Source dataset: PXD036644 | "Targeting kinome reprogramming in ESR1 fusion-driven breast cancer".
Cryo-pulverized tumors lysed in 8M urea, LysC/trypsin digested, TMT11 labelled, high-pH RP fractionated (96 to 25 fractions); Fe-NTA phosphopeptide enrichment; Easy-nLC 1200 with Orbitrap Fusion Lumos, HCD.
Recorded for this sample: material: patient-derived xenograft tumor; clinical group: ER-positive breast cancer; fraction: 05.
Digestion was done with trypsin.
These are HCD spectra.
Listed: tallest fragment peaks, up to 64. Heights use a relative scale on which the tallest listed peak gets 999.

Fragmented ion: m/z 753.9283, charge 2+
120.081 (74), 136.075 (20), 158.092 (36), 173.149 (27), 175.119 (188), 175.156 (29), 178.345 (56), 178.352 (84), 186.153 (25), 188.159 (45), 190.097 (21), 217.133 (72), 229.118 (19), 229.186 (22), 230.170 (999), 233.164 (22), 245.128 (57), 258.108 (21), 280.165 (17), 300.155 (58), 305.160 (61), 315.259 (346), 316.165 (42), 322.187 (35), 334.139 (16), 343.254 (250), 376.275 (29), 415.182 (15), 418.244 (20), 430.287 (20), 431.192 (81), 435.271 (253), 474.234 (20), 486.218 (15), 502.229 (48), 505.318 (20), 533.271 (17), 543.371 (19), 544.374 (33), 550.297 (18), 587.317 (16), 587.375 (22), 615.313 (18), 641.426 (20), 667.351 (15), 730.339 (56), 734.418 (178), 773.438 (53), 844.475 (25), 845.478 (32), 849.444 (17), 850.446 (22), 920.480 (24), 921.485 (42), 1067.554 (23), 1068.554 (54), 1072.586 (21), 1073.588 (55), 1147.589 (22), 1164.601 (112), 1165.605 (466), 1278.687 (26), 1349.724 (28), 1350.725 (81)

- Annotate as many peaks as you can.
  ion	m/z
y1 +R	175.119
y2 +F	322.187
y3 +L	435.271
y4 +D	550.297
y6 +AL	734.418
y7 +D	849.444
y8 +A	920.480
y9 +F	1067.554
y10 +P	1164.601
b1 +[TMT6plex]-I	343.254
b3 +PF	587.375
b5 +AD	773.438
b6 +A	844.475
b8 +LD	1072.586
y1-NH3	158.092
y2-NH3	305.160
y3-NH3	418.244
y4-NH3	533.271
a1	315.259
ADA internal	258.108
DAL internal	300.155
PFA internal	316.165
FAD internal	334.139
DALD internal	415.182
PFAD internal	431.192
PFADA internal	502.229
PFADAL internal	615.313
Imm-F	120.081
whole tag	230.170

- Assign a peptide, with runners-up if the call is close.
  [TMT6plex]-IPFADALDLFR [99%]

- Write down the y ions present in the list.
  y1, y2, y3, y4, y6, y7, y8, y9 and y10.